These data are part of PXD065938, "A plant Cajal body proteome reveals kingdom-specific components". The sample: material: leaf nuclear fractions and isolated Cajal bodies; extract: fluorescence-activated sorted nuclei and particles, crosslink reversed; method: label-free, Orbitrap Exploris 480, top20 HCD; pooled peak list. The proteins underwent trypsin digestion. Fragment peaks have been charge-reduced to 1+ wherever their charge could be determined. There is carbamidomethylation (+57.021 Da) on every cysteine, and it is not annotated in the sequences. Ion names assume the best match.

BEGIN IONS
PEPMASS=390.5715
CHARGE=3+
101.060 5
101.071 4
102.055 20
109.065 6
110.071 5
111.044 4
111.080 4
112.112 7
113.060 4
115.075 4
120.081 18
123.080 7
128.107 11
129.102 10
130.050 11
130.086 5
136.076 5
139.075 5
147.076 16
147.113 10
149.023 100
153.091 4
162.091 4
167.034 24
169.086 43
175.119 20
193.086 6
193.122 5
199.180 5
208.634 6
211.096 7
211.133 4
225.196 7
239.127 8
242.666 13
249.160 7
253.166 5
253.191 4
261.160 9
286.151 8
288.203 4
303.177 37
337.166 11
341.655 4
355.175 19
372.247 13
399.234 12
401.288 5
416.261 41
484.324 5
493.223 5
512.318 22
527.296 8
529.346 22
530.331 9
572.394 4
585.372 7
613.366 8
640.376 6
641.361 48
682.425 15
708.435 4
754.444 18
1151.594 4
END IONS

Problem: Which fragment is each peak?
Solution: immonium Q at 101.071; immonium E at 102.055; y1+ at 175.119; y3++ at 208.634; b2-NH3+ at 253.166; y2-NH3+ at 286.151; y2+ at 303.177; b3+ at 399.234; y3+ at 416.261; a4+ at 484.324; b4+ at 512.318; y4+ at 529.346; a5+ at 613.366; y5-H2O+ at 640.376; b5+ at 641.361; b6+ at 754.444

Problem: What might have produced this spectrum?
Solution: LRELELIQR [99%]

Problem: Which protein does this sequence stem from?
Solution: Uncharacterized protein At1g10890 (LOC104247565, A0A1U7YSX3, Nicotiana sylvestris), residues 227 to 235; it is shared, with other genes numbering 1.